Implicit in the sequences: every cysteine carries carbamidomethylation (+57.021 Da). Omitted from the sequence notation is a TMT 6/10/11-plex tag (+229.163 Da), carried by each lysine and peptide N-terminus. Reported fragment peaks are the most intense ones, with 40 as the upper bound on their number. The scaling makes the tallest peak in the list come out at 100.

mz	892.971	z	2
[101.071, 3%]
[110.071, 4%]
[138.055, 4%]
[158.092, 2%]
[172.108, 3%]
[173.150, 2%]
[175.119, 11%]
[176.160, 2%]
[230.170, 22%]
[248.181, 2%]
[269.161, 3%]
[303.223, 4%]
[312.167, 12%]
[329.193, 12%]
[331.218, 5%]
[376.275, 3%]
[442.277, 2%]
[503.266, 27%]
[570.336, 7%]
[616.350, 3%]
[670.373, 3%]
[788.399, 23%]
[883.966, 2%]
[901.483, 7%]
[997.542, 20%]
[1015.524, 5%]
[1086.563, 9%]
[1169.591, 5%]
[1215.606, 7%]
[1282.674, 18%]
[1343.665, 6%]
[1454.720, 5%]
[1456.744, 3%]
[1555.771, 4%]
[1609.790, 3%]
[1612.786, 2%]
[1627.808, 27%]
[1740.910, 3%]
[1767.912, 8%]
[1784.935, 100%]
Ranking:
* TGDLGDINAEQLPGR - 99%
Elemental formula: C72[13C]4H126N21[15N]O27 | Matched intensity: 82% | Bond coverage: 11 of 14 | Protein: Phospholipase A-2-activating protein (PLAA, Q9Y263) | Protein positions: 326-340 | Measured neutral mass: 1783.927 Da | Stretches of unproven order: G2-D3, G5-D6, P13-G14
Ions assigned:
[101.071, 3%] immonium Q
[110.071, 4%] unassigned
[138.055, 4%] unassigned
[158.092, 2%] y1-NH3
[172.108, 3%] unassigned
[173.150, 2%] unassigned
[175.119, 11%] y1
[176.160, 2%] unassigned
[230.170, 22%] cleaved tag
[248.181, 2%] unassigned
[269.161, 3%] unassigned
[303.223, 4%] a1
[312.167, 12%] y3-NH3
[329.193, 12%] y3
[331.218, 5%] b1
[376.275, 3%] unassigned
[442.277, 2%] y4
[503.266, 27%] b3
[570.336, 7%] y5
[616.350, 3%] b4
[670.373, 3%] unassigned
[788.399, 23%] b6
[883.966, 2%] p-H2O++
[901.483, 7%] b7
[997.542, 20%] y9
[1015.524, 5%] b8
[1086.563, 9%] b9
[1169.591, 5%] y11
[1215.606, 7%] b10
[1282.674, 18%] y12
[1343.665, 6%] b11
[1454.720, 5%] y14
[1456.744, 3%] b12
[1555.771, 4%] unassigned
[1609.790, 3%] unassigned
[1612.786, 2%] unassigned
[1627.808, 27%] unassigned
[1740.910, 3%] unassigned
[1767.912, 8%] unassigned
[1784.935, 100%] p

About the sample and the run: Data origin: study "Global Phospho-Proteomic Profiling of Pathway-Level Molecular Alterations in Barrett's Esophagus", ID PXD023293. Sampled organism(s): Homo sapiens. Experimental condition: material: esophageal biopsy; multiplexed: Barrett's esophagus, paired adjacent normal and non-Barrett's control biopsies. The peptides come from proteins digested with trypsin. The instrument used was Q Exactive HF-X. The peak lists were processed by MaxQuant, which moves fragments of known charge to their 1+ m/z.